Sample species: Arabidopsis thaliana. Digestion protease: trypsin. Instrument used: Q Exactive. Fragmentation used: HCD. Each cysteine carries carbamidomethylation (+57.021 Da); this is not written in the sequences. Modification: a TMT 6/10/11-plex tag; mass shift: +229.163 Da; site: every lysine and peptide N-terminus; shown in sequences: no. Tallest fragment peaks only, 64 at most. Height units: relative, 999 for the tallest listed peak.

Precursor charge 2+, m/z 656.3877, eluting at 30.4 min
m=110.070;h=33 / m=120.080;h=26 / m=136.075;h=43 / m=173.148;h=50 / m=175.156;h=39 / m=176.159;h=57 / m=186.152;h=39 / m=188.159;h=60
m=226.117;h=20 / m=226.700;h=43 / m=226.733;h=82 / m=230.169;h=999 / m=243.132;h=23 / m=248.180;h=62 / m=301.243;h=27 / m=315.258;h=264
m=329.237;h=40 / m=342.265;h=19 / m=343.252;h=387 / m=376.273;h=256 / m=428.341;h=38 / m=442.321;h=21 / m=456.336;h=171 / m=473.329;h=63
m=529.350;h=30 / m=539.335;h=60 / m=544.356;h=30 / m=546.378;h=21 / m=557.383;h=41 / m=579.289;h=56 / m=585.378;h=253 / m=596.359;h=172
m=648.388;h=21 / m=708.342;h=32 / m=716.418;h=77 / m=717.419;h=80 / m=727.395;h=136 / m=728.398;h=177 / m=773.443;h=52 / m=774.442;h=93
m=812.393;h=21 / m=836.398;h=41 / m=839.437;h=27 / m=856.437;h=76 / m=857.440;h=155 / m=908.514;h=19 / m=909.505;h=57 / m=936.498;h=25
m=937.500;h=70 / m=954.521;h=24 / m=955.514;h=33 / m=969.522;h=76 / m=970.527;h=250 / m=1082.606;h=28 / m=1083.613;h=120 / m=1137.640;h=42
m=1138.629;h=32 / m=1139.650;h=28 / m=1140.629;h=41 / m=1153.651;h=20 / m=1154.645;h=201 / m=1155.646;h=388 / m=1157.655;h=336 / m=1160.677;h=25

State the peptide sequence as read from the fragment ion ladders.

The precursor appears at m/z 656.3877 with charge 2+; its neutral mass is 1310.761 Da.

y series from the C-terminal end, starting value H2O + H+ (19.018):
y1 376.273: +357.255 = K(+229.16)
y2 539.335: +163.062 = Y
y3 596.359: +57.024 = G
y4 727.395: +131.036 = M
y5 856.437: +129.042 = E
y6 969.522: +113.085 = L/I
The gap from the last y ion to the whole peptide (MH+) is 342.25, which corresponds to L/I with the terminal +229.16

The b series goes from the N-terminus, and its starting value is a proton (1.007):
b1 343.252: +342.245 = L/I with the terminal +229.16
b2 456.336: +113.084 = L/I
b3 585.378: +129.042 = E
b4 716.418: +131.040 = M
b5 773.443: +57.025 = G
b6 936.498: +163.055 = Y
Remainder from the last b ion to MH+ minus water: 357.26 = K(+229.16)

Matched peptide: LLEMGYK. Calculated mass: 1310.767 Da. Telling L from I takes more than these masses.

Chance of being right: 0.99
Ions assigned: 376.27: y1, 539.34: y2, 596.36: y3, 727.40: y4, 856.44: y5, 969.52: y6, 343.25: b1, 456.34: b2, 585.38: b3, 716.42: b4, 773.44: b5, 936.50: b6, 315.26: a1, 428.34: a2, 557.38: a3, 908.51: a6, 136.08: imm Y, 230.17: cleaved tag